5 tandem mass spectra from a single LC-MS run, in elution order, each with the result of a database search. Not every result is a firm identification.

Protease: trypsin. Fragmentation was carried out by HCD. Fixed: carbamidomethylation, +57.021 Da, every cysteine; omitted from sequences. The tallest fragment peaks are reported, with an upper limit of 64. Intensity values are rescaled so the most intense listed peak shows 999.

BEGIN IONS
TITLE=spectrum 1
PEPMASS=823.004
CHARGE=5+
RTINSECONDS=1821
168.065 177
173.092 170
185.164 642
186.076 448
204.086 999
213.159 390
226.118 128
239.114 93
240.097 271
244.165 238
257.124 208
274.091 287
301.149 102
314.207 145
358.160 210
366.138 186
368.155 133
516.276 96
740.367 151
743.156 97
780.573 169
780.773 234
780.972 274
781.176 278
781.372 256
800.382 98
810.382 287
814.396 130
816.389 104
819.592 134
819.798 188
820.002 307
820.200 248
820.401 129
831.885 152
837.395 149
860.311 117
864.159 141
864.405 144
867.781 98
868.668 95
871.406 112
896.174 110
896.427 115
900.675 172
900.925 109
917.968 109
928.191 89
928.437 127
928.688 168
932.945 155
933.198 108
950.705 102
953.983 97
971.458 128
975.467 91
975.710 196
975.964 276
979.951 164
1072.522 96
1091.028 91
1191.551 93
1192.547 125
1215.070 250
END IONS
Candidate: LVTAQQQQQQQQHQQQGSMAGLSHLQQSLMSHSGQPK - 60%; or something unlisted - 40%
Measured neutral mass: 4109.984 Da
Interpreted peaks: 185.164 = a2, 213.159 = b2, 244.165 = y2, 314.207 = b3, 516.276 = y5, 740.367 = y7, 780.573 = y35^5, 780.773 = y35^5 iso1, 780.972 = y35^5 iso2, 781.176 = y35^5 iso3, 800.382 = y36^5, 819.592 = prec-NH3^5, 819.798 = prec-NH3^5 iso1, 820.002 = prec-NH3^5 iso2, 820.200 = prec-NH3^5 iso3, 871.406 = y8, 917.968 = y17^2, 1091.028 = y21^2

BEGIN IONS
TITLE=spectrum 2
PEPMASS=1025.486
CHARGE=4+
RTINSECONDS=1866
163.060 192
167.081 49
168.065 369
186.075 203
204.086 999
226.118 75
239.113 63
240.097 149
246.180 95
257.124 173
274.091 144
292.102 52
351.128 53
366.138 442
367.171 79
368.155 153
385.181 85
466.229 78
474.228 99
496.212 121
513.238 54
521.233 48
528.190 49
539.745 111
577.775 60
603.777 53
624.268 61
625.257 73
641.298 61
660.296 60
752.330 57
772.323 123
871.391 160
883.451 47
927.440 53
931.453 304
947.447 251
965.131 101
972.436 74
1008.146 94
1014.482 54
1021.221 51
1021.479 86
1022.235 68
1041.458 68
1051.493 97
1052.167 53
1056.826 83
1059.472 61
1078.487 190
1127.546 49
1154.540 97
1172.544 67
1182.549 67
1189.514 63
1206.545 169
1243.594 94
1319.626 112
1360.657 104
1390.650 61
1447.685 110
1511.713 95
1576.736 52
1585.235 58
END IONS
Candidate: TQHEEFVTSLAQQQQQQQQQQQQLQMPQM(+15.99)EAEVK - 75%; or TQHEEFVTSLAQQQQQQQQQQQQLQM(+15.99)PQMEAEVK - 15%
Measured neutral mass: 4097.915 Da
Interpreted peaks for the first candidate: 240.097 = b4-NH3^2, 246.180 = y2, 367.171 = b3, 385.181 = internal QQQ, 474.228 = y8^2, 496.212 = b4, 513.238 = internal QQQQ, 521.233 = b9-H2O^2, 539.745 = y9^2, 577.775 = b10-H2O^2, 603.777 = y10^2, 625.257 = b5, 772.323 = b6, 871.391 = b7, 883.451 = y8-CH4SO, 947.447 = y8, 972.436 = b8, 1014.482 = y9-CH4SO, 1021.221 = prec-NH3^4, 1021.479 = prec-NH3^4 iso1, 1041.458 = b9-H2O, 1059.472 = b9, 1078.487 = y9, 1154.540 = b10-H2O, 1172.544 = b10, 1189.514 = y10-NH3, 1206.545 = y10, 1243.594 = b11, 1319.626 = y11, 1390.650 = b23^2, 1447.685 = y12, 1511.713 = y25-H2O^2, 1576.736 = b26^2

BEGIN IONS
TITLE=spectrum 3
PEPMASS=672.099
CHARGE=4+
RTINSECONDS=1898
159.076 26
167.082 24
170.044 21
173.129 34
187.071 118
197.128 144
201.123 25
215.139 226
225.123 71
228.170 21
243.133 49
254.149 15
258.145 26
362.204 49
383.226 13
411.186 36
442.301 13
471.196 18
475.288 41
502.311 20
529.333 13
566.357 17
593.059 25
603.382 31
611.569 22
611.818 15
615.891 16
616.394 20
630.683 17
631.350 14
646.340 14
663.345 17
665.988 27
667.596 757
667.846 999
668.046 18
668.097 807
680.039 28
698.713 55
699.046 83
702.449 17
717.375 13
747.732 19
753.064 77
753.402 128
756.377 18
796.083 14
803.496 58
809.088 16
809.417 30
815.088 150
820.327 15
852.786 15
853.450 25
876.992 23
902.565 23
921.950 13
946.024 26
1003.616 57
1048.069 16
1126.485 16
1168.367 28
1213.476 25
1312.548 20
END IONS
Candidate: ELGEYGFHEYTEVKTVTVKISQK - 99%
Modified residues: none
Elemental formula: C122H189N29O39
Measured neutral mass: 2684.367 Da
Interpreted peaks: 159.076 = internal GE-CO, 173.129 = internal TV-CO, 187.071 = internal GE, 201.123 = internal TV, 215.139 = a2, 225.123 = b2-H2O, 228.170 = internal VK, 243.133 = b2, 258.145 = y2-NH3, 362.204 = y3, 411.186 = b4-H2O, 442.301 = internal TVKI, 471.196 = internal GFHE, 475.288 = y4, 502.311 = y9^2, 566.357 = y10^2, 603.382 = y5, 611.569 = y21^4, 611.818 = y21^4 iso1, 615.891 = y11^2, 616.394 = y11^2 iso1, 630.683 = y16^3, 667.596 = prec-H2O^4, 667.846 = prec-NH3^4, 668.097 = prec-NH3^4 iso1, 698.713 = y18^3, 699.046 = y18^3 iso1, 702.449 = y6, 753.064 = y19^3, 753.402 = y19^3 iso1, 796.083 = y20^3, 803.496 = y7, 815.088 = y21^3, 852.786 = y22^3, 876.992 = y15^2, 902.565 = y8, 1003.616 = y9

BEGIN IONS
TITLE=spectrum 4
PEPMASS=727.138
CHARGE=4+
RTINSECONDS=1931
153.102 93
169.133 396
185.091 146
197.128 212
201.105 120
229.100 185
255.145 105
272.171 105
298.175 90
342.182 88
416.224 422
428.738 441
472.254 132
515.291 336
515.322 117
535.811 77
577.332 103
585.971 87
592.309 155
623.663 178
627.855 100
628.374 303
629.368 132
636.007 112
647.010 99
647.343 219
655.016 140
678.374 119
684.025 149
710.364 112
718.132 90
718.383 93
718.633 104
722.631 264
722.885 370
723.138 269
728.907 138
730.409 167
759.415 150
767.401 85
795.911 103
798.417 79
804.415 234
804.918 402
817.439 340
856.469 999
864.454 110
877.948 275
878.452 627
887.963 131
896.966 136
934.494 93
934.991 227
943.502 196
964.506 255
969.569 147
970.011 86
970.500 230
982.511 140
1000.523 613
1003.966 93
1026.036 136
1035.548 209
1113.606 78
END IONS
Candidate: PVTVTRTTITTTTTSSSGLGSPMIVGSPR - 90%
Modified residues: none
Elemental formula: C122H213N35O44S
Measured neutral mass: 2904.523 Da
Interpreted peaks: 169.133 = a2, 185.091 = internal SP, 197.128 = b2, 201.105 = internal PM-CO, 229.100 = internal PM, 255.145 = y2-NH3, 272.171 = y2, 298.175 = b3, 342.182 = internal PMI, 416.224 = y4, 428.738 = y8^2, 472.254 = y9^2, 515.291 = y5, 535.811 = b10^2, 577.332 = b11-H2O^2, 627.855 = b12-H2O^2, 628.374 = y6, 678.374 = b13-H2O^2, 722.631 = prec-H2O^4, 722.885 = prec-NH3^4, 723.138 = prec-NH3^4 iso1, 728.907 = b14-H2O^2, 759.415 = y7, 856.469 = y8, 887.963 = b18-H2O^2, 896.966 = b18^2, 943.502 = y9, 969.569 = b9, 982.511 = y10-H2O, 1000.523 = y10, 1113.606 = y11

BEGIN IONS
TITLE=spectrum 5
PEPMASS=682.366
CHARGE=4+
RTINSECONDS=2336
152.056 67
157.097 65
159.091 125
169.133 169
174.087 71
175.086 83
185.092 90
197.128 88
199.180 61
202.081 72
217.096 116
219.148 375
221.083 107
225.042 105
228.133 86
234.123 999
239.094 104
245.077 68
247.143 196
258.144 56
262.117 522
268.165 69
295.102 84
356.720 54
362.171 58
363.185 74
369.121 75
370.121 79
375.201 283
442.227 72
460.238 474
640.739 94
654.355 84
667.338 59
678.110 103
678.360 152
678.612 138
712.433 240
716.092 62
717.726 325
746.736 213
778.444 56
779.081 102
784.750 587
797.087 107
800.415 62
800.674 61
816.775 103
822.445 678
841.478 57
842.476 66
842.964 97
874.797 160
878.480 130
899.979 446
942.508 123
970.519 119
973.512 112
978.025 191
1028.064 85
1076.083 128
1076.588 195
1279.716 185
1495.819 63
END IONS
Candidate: NFINSPVAQADWAAKRLVWVPSEK - 90%
Modified residues: none
Elemental formula: C126H192N34O34
Measured neutral mass: 2725.435 Da
Interpreted peaks: 157.097 = internal SP-CO, 159.091 = imm(W), 169.133 = internal PV-CO, 174.087 = internal NS-CO, 185.092 = internal SP, 197.128 = internal PV, 202.081 = internal NS, 228.133 = internal IN, 234.123 = a2, 258.144 = y2-H2O, 262.117 = b2, 268.165 = internal PVA, 363.185 = y3, 375.201 = b3, 442.227 = y4-H2O, 460.238 = y4, 678.110 = prec-NH3^4, 678.360 = prec-NH3^4 iso1, 678.612 = prec-NH3^4 iso2, 717.726 = y19^3, 746.736 = y20^3, 784.750 = y21^3, 822.445 = y22^3, 842.964 = y14^2, 878.480 = y15^2, 942.508 = y16^2, 978.025 = y17^2, 1076.083 = y19^2, 1076.588 = y19^2 iso1